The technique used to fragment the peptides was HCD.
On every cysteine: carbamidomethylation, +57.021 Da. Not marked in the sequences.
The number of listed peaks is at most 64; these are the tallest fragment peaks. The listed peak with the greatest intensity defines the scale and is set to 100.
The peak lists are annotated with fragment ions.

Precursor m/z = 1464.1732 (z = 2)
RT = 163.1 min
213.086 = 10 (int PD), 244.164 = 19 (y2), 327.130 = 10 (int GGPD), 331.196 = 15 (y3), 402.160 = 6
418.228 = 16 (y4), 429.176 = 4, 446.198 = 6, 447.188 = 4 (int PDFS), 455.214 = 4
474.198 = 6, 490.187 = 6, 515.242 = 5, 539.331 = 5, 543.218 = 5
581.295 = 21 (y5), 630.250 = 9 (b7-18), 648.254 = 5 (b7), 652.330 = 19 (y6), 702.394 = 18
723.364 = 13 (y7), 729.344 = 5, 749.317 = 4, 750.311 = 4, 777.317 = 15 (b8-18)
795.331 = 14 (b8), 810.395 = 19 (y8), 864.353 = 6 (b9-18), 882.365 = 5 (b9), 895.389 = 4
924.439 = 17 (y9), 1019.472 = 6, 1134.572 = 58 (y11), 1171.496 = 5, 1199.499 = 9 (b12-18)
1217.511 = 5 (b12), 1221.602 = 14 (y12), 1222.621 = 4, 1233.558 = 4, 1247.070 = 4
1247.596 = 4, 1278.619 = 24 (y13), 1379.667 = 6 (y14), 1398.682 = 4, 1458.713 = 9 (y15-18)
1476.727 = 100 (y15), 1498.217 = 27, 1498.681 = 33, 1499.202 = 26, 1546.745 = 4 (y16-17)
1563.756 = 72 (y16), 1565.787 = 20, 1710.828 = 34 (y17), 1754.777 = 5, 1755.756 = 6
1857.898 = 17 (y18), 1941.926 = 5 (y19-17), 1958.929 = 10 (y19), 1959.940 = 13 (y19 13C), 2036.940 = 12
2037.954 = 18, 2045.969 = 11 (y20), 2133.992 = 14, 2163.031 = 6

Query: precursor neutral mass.
The calculation (m/z − 1.00728) × 2 returns 2926.332 Da.

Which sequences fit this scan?
SAYGGPDFSSTFFSPTGSPLNSAAYSSPK
Match confidence: secure, 99%

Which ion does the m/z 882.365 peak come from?
m/z: 882.365 | Ion: b9 | Description: the first 9 residues (SAYGGPDFS), charge 1+

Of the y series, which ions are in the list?
y2, y3, y4, y5, y6, y7, y8, y9, y11, y12, y13, y14, y15, y16, y17, y18, y19 and y20.

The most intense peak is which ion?
The ion at m/z 1476.727 is y15, corresponding to the last 15 residues (PTGSPLNSAAYSSPK), charge 1+.